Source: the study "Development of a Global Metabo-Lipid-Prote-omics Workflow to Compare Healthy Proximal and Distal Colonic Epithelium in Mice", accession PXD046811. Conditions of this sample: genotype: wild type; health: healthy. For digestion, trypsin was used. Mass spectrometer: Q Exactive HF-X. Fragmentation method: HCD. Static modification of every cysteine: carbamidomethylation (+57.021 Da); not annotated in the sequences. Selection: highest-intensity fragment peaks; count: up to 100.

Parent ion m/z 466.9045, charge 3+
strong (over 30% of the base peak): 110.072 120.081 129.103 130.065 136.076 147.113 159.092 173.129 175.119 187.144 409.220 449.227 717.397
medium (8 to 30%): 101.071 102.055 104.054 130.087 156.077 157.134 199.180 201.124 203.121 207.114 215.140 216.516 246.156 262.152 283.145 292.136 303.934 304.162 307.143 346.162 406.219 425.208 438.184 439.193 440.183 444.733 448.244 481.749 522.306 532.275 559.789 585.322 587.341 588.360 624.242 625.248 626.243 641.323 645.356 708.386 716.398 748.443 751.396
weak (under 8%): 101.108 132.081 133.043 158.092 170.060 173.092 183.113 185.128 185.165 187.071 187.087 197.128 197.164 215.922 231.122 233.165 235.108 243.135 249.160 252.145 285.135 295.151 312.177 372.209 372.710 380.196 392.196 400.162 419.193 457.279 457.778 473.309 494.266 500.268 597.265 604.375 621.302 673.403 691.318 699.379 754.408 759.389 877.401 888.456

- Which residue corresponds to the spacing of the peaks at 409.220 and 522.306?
  The observed gap, 113.086, agrees with the residue mass of leucine or isoleucine (L/I), 113.084.

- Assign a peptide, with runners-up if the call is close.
  YKHFDWLYAR - 99%

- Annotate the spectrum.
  {"imm. K": 101.108, "imm. H": 110.072, "imm. F": 120.081, "imm. Y": 136.076, "y1-NH3": 158.092, "imm. W": 159.092, "y1": 175.119, "y2": 246.156, "b5++": 346.162, "y3-NH3": 392.196, "internal HFD": 400.162, "y3": 409.220, "y4": 522.306, "b5": 691.318, "y5": 708.386, "b6": 877.401}

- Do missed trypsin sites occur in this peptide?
  1 skipped, after K2.

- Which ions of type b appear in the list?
  b5 and b6.

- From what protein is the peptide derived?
  Sorting nexin-18 (Snx18, Q91ZR2), residues 303 to 312.